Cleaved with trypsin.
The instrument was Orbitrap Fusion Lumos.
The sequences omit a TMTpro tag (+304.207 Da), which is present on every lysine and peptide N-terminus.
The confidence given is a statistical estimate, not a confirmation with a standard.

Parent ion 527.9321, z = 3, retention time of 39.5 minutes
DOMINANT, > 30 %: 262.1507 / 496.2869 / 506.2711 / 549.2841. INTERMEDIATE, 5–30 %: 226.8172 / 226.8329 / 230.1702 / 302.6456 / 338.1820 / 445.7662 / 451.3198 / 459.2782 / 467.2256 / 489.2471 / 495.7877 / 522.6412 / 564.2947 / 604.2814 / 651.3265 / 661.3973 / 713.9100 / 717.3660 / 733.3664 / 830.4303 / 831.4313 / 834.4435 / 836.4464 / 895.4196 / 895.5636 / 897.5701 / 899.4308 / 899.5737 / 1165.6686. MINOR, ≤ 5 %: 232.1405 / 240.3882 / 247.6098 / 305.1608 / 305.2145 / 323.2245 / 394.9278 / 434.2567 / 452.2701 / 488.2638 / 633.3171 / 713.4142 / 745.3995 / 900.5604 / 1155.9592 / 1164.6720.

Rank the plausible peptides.
SGDSVDIHEYR [99%]

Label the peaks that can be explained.
302.6456 → y4 2+
305.2145 → cleaved tag
338.1820 → y2
467.2256 → y3
549.2841 → b8-H2O 2+
564.2947 → b3
604.2814 → y4
633.3171 → b4-H2O
651.3265 → b4
717.3660 → y5